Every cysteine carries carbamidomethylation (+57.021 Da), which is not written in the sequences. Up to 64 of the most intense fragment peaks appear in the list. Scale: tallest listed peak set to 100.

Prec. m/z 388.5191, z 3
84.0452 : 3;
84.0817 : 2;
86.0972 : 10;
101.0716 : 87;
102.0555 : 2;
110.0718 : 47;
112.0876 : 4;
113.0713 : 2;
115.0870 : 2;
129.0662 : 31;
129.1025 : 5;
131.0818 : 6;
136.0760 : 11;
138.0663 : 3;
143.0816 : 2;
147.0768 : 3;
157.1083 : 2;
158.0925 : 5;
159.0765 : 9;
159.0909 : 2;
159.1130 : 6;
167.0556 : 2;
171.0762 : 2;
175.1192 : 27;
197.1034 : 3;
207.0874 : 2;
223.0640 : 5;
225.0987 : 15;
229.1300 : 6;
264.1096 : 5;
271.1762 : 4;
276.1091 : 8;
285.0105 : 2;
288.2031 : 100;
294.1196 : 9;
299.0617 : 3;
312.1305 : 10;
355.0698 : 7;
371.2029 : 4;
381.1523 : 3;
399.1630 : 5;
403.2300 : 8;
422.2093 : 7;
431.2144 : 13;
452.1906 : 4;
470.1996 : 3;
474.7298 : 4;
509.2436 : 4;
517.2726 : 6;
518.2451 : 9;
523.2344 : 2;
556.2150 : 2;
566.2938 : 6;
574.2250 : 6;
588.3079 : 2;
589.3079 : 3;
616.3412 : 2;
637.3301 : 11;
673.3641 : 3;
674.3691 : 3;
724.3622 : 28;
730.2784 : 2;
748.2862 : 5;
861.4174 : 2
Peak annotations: 175.1192: y1, 288.2031: y2, 403.2300: y3, 566.2938: y4, 637.3301: y5, 724.3622: y6, 861.4174: y7, 431.2144: y7 2+, 474.7298: y8 2+, 518.2451: y9 2+, 129.0662: b2, 157.1083: y1-H2O, 158.0925: y1-NH3, 271.1762: y2-NH3, 422.2093: y7-H2O 2+, 509.2436: y9-H2O 2+, 101.0716: a2, 131.0818: internal-AS-CO, 159.0765: internal-AS, 197.1034: internal-SH-CO, 207.0874: internal-SH-H2O, 225.0987: internal-SH, 294.1196: internal-SSH-H2O, 312.1305: internal-SSH, 399.1630: internal-SSHS, 86.0972: imm. L/I, 110.0718: imm. H, 112.0876: imm. R-NH3, 136.0760: imm. Y
Candidate peptides: {"GASSHSAYDLR": 0.99}
Mods: none | Chemical formula: C48H74N16O18 | Theoretical neutral mass: 1162.5367 Da | Precursor error: -1.1 ppm | Protein's organism: Paracoccus denitrificans

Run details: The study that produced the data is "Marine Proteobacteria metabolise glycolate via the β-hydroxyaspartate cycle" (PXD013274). Biological source: Paracoccus denitrificans PD1222. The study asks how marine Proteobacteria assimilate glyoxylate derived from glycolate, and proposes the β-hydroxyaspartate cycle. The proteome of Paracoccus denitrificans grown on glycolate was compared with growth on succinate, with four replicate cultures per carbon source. The sample: strain: PD1222; material: cells; time: mid-exponential phase; extract: SDS lysate, tryptic peptides (SP3). Digestion enzyme: trypsin. Measurements were performed with Q Exactive as the instrument.